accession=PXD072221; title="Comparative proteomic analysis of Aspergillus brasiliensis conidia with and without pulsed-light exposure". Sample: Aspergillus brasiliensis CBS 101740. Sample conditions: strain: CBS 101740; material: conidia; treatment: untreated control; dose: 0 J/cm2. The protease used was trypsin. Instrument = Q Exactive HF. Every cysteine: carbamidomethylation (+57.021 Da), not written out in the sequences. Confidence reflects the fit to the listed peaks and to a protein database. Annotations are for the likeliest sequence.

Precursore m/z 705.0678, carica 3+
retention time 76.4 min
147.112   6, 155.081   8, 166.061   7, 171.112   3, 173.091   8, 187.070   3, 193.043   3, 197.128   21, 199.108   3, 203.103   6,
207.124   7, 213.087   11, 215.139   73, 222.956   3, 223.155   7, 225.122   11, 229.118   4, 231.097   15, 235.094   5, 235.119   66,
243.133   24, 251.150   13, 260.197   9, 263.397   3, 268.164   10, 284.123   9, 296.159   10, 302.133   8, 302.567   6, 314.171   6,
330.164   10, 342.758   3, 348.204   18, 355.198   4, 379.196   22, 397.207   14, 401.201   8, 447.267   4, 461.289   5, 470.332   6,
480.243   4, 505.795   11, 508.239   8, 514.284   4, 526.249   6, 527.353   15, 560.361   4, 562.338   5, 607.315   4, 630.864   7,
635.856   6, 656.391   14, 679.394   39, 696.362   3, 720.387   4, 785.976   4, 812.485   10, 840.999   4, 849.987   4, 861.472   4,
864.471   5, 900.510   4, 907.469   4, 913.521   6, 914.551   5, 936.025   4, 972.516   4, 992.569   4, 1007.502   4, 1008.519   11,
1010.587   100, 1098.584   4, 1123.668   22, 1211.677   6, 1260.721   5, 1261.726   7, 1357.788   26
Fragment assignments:
147.112: y1
155.081: internal-GP
171.112: internal-PT-CO
173.091: internal-AT
187.070: internal-EG
199.108: internal-PT
203.103: internal-TE-CO
207.124: internal-PH-CO
213.087: internal-TE-H2O
215.139: a2
223.155: internal-HL-CO
225.122: b2-H2O
229.118: internal-EV
231.097: internal-TE
235.119: internal-PH
243.133: b2
251.150: internal-HL
260.197: y2
268.164: internal-GPL
284.123: internal-EGP
296.159: b3-H2O
302.133: internal-ATE
314.171: b3
330.164: internal-TEV
348.204: internal-LPH
355.198: internal-PTGV
397.207: b4-H2O
401.201: internal-ATEV
447.267: internal-VLPH
461.289: internal-LPHL
470.332: y4
505.795: y10++
526.249: b5-H2O
527.353: y5
562.338: y11++
630.864: y12++
656.391: y6
679.394: y13++
720.387: b14-H2O++
812.485: y8
840.999: y16-H2O++
849.987: y16++
900.510: y17++
913.521: y9
936.025: y18++
972.516: b9-H2O
992.569: y19++
1010.587: y10
1123.668: y11
1260.721: y12
1261.726: y12 M+1
1357.788: y13
Candidate peptides:
1) ELATEVLPHLPTGVEGPLLK 99%
Chemical formula: C97H161N23O29
Calculated mass: 2112.1831 Da
Intensity explained: 82%
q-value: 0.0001
Organism: Aspergillus brasiliensis
Precursor neutral mass: 2112.182 Da
Order taken from the database: E5-L7, G13-V14, P17-L18